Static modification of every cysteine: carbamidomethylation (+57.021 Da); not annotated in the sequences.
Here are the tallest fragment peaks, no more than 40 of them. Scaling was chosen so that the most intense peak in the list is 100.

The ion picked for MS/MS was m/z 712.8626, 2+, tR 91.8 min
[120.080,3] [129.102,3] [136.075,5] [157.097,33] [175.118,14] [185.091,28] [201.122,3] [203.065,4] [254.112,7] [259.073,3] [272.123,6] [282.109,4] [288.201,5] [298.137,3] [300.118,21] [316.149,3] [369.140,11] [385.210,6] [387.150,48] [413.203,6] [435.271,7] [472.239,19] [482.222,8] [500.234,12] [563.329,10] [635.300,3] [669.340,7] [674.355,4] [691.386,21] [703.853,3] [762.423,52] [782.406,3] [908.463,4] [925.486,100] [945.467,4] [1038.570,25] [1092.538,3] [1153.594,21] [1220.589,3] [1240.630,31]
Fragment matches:
175.118,y1
288.201,y2
435.271,y3
563.329,y4
691.386,y5
762.423,y6
925.486,y7
1038.570,y8
1153.594,y9
1240.630,y10
669.340,y11²⁺
185.091,b2
272.123,b3
387.150,b4
500.234,b5
674.355,y5-NH3
908.463,y7-NH3
254.112,b3-H2O
369.140,b4-H2O
482.222,b5-H2O
157.097,a2
472.239,a5
703.853,prec-H2O²⁺
203.065,int(SD)
282.109,int(PSD-H2O)
298.137,int(SDI-H2O)
300.118,int(PSD)
316.149,int(SDI)
413.203,int(PSDI)
120.080,F immonium
136.075,Y immonium
Best match: SPSDIYAQQFLR
Est. probability: 99%
Mods: none; Calculated monoisotopic mass: 1423.7096 Da; Backbone bonds with an ion: 11 of 11; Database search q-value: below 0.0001; Organism: Bacillus atrophaeus; Precursor neutral mass: 1423.711 Da

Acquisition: Source species: Bacillus atrophaeus ATCC 9372. Experimental condition: strain: ATCC 9372; material: spores; extract: SDS-PAGE single band, trypsin digest. The proteins were cleaved with trypsin. Spectra were acquired on Q Exactive HF.